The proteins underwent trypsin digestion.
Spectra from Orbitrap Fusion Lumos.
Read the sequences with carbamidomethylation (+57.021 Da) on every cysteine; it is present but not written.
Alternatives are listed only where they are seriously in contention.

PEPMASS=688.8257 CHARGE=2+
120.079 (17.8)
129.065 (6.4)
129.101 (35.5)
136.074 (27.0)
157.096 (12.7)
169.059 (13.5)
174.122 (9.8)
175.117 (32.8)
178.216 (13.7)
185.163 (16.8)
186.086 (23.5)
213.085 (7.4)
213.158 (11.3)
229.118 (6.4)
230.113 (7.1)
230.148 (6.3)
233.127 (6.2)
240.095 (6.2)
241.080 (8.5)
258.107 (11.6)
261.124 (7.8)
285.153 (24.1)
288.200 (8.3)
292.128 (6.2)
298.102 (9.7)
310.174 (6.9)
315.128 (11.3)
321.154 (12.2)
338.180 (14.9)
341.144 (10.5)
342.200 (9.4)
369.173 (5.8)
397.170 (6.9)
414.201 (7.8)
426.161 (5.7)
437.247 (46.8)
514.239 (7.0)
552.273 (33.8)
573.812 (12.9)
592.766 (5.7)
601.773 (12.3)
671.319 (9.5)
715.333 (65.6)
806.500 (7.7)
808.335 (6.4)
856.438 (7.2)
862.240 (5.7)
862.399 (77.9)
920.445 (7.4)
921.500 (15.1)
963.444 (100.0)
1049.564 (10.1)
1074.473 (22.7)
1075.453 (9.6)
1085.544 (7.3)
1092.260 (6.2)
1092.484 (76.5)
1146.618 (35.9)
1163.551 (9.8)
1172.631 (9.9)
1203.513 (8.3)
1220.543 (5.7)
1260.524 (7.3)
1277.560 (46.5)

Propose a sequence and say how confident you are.
VGQETFYDVYR
Chance of being right: 99%
Also possible: n/a

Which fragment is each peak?
120.08 -> Imm-F; 129.10 -> a2; 136.07 -> Imm-Y; 157.10 -> b2; 175.12 -> y1; 186.09 -> int. GQ; 230.11 -> int. QE-CO; 240.10 -> int. QE-H2O; 258.11 -> int. QE; 285.15 -> b3; 315.13 -> int. GQE; 321.15 -> y2-NH3; 338.18 -> y2; 397.17 -> b4-NH3; 426.16 -> int. FYD; 437.25 -> y3; 552.27 -> y4; 601.77 -> y9-H2O++; 715.33 -> y5; 808.34 -> b7-NH3; 862.40 -> y6; 963.44 -> y7; 1074.47 -> y8-H2O; 1075.45 -> y8-NH3; 1092.48 -> y8; 1203.51 -> y9-NH3; 1220.54 -> y9; 1260.52 -> y10-NH3; 1277.56 -> y10

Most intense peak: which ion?
The ion y7 gives the peak at m/z 963.444; it corresponds to the last 7 residues (TFYDVYR), charge 1+.